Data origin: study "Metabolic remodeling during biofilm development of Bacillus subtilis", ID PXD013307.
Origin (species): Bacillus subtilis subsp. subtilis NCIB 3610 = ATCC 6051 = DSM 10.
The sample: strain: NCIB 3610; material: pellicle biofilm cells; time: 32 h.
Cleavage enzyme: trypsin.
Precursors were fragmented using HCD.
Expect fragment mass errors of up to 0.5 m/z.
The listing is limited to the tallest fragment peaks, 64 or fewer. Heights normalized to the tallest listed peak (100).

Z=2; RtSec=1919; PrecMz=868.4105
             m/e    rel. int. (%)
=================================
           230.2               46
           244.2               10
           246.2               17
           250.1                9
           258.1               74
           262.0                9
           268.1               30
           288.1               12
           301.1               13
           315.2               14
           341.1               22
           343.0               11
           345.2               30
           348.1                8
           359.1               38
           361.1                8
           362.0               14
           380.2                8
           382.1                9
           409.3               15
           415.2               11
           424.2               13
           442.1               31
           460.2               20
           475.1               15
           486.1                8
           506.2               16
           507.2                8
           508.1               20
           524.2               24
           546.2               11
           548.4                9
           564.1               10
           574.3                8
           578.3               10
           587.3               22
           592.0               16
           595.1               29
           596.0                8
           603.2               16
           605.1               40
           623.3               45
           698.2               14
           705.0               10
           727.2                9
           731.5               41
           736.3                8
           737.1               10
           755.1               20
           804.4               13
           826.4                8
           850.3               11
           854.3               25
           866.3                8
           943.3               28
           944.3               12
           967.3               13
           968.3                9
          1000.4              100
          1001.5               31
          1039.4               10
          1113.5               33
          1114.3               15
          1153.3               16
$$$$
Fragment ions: y2 +VK (246.2) | y3 +Y (409.3) | y4 +H (546.2) | y5 +G (603.2) | y7 +GA (731.5) | y9 +PD (943.3) | y10 +G (1000.4) | y11 +I (1113.5) | b2 +PC[+57.0215] (258.1) | b3 +T (359.1) | b4 +T (460.2) | b5 +Y (623.3) | b6 +I (736.3) | b3-H2O (341.1) | b4-H2O (442.1) | b5-H2O (605.1) | a2 (230.2) | y9 iso1 (944.3) | y10 iso1 (1001.5) | y11 iso1 (1114.3)
Peptide call: PC[+57.0215]TTYIGPDGAGHYVK, 0.99
Mods: carbamidomethylation on C2 | Calculated monoisotopic mass: 1734.8036 Da | Error: +1.7 ppm | Bonds covered: 11 of 15 | Taxon: Bacillus subtilis | Termini: one end was not made by the enzyme | Order not shown by the fragments: P1-C2, P8-D9, G10-A11, V15-K16